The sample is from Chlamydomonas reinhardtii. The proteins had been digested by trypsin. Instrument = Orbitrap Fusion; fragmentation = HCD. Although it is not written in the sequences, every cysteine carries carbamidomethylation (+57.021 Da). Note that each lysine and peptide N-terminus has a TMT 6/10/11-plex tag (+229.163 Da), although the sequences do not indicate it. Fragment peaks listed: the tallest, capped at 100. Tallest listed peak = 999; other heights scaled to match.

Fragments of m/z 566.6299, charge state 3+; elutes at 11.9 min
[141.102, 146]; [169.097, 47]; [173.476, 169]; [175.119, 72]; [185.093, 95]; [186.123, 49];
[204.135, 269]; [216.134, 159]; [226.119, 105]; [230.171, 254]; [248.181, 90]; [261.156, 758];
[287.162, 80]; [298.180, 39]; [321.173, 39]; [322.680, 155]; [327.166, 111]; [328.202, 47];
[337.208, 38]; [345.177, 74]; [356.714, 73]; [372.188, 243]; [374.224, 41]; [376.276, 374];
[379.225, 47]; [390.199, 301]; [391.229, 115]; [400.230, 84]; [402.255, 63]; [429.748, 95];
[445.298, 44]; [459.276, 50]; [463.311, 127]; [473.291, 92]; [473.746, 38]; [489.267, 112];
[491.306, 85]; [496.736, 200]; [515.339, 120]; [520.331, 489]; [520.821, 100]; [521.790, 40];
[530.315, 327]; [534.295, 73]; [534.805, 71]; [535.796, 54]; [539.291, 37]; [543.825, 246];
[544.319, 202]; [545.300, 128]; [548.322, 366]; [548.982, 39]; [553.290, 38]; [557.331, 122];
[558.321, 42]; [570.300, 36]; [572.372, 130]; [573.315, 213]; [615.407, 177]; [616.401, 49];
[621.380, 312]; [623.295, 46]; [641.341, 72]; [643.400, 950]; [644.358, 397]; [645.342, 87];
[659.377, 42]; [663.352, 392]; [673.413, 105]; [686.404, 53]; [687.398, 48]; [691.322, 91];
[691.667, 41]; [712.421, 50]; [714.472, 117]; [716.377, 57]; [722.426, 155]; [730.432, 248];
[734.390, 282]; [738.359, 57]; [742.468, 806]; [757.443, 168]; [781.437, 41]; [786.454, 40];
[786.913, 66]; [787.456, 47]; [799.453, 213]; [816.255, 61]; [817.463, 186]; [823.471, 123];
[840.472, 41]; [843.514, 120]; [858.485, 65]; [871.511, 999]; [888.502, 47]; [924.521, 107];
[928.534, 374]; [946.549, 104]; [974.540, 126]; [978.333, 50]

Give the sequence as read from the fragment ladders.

The neutral mass of the precursor (m/z 566.6299, 3+) is 1696.868 Da.

y ladder (C-terminus first), start = water + proton (19.018):
y1 376.276: +357.258 = K(+229.16)
y2 491.306: +115.030 = maybe D
y3 548.322: +57.016 = G
y4 663.352: +115.030 = D
y5 734.390: +71.038 = A
Whole peptide (MH+) minus the last y ion: 963.49 = a gap that this step does not resolve

Start at 1.007 (a proton) and follow the b series from the N-terminus:
b2 402.255: +401.248 = a gap consistent with A + T, after taking off the terminal +229.16
b3 515.339: +113.084 = L/I
b5 673.413: +158.074 = a gap consistent with A + S, or G + T
b6 730.432: +57.019 = G
b7 817.463: +87.031 = S

The complement of y 734.390 lies 147.03 from b 817.463: M(+15.99)

Together the steps give {401.248}L{158.074}GSM(ox)ADG{115.030}K, with each open stretch written as its mass. I and L are not distinguished.

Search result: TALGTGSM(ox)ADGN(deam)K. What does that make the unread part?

(tmt)-TA accounts for the 401.248 gap (calc. 401.248).
GT accounts for the 158.074 gap (calc. 158.069).
N(deam) accounts for the 115.030 gap (calc. 115.027).
Peptide mass: 1696.871 Da (calculated).

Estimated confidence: very high, 99%
Fragment ions: 376.276 (y1); 491.306 (y2); 548.322 (y3); 663.352 (y4); 734.390 (y5); 402.255 (b2); 515.339 (b3); 673.413 (b5); 730.432 (b6); 817.463 (b7); 473.291 (y2-H2O); 530.315 (y3-H2O); 645.342 (y4-H2O); 716.377 (y5-H2O); 712.421 (b6-H2O); 799.453 (b7-H2O); 545.300 (prec-CH4SO+++); 230.171 (whole tag)